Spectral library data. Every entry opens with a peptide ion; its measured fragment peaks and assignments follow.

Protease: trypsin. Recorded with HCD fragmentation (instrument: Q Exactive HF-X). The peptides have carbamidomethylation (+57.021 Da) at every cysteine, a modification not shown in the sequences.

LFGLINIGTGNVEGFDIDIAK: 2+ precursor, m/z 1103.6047
(120.083 12%) Imm-F
(129.104 17%) y1-H2O
(136.078 9%)
(147.114 14%) y1
(185.131 15%)
(199.183 22%)
(200.141 19%) y2-H2O
(218.153 21%) y2
(227.178 14%)
(228.137 19%)
(233.132 36%)
(233.168 10%) a2
(261.127 67%)
(261.160 11%) b2
(278.155 9%)
(299.177 17%)
(300.926 57%)
(318.185 60%) b3
(344.150 17%) internal DID
(374.213 41%)
(375.222 11%)
(378.135 15%)
(397.289 12%)
(403.274 35%) a4
(419.521 18%)
(431.270 42%) b4
(441.204 11%)
(446.267 27%) y4
(499.337 9%)
(511.332 14%)
(516.361 21%) a5
(528.288 18%)
(544.352 15%) b5
(545.323 9%)
(559.357 18%) y5
(586.268 10%)
(604.275 30%)
(613.377 14%)
(641.371 24%) b6-NH3
(658.403 20%) b6
(674.380 13%) y6
(717.355 11%)
(745.380 42%)
(754.458 10%) b7-NH3
(771.480 16%) b7
(780.374 12%)
(801.911 12%)
(802.427 15%)
(878.473 34%) y8
(929.554 18%) b9
(930.544 11%)
(931.976 49%)
(1007.516 16%) y9
(1166.533 21%)
(1277.643 21%) y12
(1279.602 14%)
(1340.803 47%)
(1378.697 23%) y13
(1435.732 79%) y14
(1489.749 100%)
(1517.826 10%)
(1548.781 21%) y15
(1603.815 12%)
(1662.845 30%) y16
Match probability: 0.99

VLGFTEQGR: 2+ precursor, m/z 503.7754
(101.073 11%) Imm-Q
(102.056 9%) Imm-E
(110.073 20%)
(120.082 16%) Imm-F
(129.104 100%)
(130.089 6%)
(136.064 7%)
(136.077 48%)
(143.120 7%)
(147.115 19%)
(152.084 6%)
(157.099 18%)
(157.135 6%)
(166.055 27%)
(168.050 10%)
(173.095 9%)
(175.121 21%) y1
(180.080 6%)
(183.115 13%)
(185.167 45%) a2
(193.100 7%)
(197.131 9%)
(200.141 6%)
(201.126 24%)
(211.110 6%)
(213.163 18%) b2
(215.142 15%)
(217.084 8%)
(229.119 6%)
(237.094 17%)
(239.089 7%)
(240.137 7%)
(243.137 13%)
(245.080 14%)
(251.106 9%)
(258.148 6%)
(260.200 14%)
(270.186 7%) b3
(276.172 13%)
(285.138 6%)
(288.207 32%)
(292.144 9%)
(300.937 5%)
(339.171 8%)
(358.165 7%)
(360.206 7%) y3
(409.220 8%)
(409.721 10%)
(410.217 9%)
(460.256 9%)
(485.277 6%)
(486.269 6%)
(551.338 23%)
(590.295 12%) y5
(623.323 5%)
(703.369 5%)
(720.378 12%)
(721.376 14%)
(737.361 8%) y6
(794.389 73%) y7
(817.429 9%)
(818.432 11%)
(830.436 6%)
(907.480 10%) y8
Match probability: 0.99

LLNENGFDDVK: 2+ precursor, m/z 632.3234
(101.073 5%)
(104.055 6%)
(110.072 3%)
(120.083 8%) Imm-F
(129.104 14%) y1-H2O
(130.088 8%) y1-NH3
(136.077 4%)
(147.115 21%) y1
(149.075 4%)
(157.134 3%)
(187.145 3%)
(199.183 100%) a2
(211.108 3%)
(216.101 9%) internal NE-CO
(226.085 6%) internal NE-H2O
(227.178 36%) b2
(228.137 10%) internal LN
(228.177 4%)
(231.116 8%)
(240.138 4%)
(244.096 14%) internal NE
(246.185 23%) y2
(248.162 3%)
(249.127 5%)
(259.109 3%)
(260.108 3%)
(268.132 6%)
(300.925 4%)
(310.180 7%)
(316.165 3%)
(341.224 9%) b3
(357.177 3%)
(358.139 5%) internal NEN
(361.212 8%) y3
(458.300 3%)
(476.241 9%) y4
(501.219 3%)
(513.282 3%)
(549.193 4%)
(596.325 4%)
(614.340 7%)
(615.313 3%)
(623.310 6%) y5
(680.333 22%) y6
(714.374 4%)
(749.404 7%)
(750.378 3%)
(777.352 5%) y7-NH3
(792.289 5%)
(794.379 30%) y7
(877.464 7%)
(901.415 3%)
(905.410 7%) y8-H2O
(906.387 3%) y8-NH3
(923.421 18%) y8
(932.470 4%)
(933.410 5%)
(1002.415 3%)
(1003.502 4%)
(1020.439 15%) y9-NH3
(1037.466 71%) y9
(1048.419 3%)
(1133.501 4%)
(1150.551 10%) y10
Match probability: 0.99